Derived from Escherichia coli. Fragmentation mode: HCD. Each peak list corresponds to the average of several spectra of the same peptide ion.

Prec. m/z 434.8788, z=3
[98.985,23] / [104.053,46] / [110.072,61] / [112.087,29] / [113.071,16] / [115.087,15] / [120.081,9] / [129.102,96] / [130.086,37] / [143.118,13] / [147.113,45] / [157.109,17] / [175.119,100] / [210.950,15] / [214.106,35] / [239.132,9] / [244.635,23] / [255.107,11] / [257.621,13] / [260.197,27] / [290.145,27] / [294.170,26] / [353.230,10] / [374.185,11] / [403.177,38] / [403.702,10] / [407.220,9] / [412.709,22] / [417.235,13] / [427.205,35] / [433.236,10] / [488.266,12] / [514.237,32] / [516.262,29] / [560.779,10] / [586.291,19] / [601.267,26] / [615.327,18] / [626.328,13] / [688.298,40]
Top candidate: MDRIVSSSHDR - 99%
PTMs: none | Formula: C51H87N19O19S | Matched intensity: 55% | Bond coverage: 9 of 10 | Organism: Escherichia coli | Residues whose order the peaks leave open: D2-R3
What each peak is: 175.119 y1 +R; 290.145 y2 +D; 427.205 y3 +H; 214.106 y3++; 514.237 y4 +S; 257.621 y4++; 601.267 y5 +S; 688.298 y6 +S; 586.291 y10++; 403.177 b3 +MDR; 516.262 b4 +I; 615.327 b5 +V; 157.109 y1-H2O; 488.266 a4; 104.053 imm(M); 110.072 imm(H); 112.087 imm(R-NH3)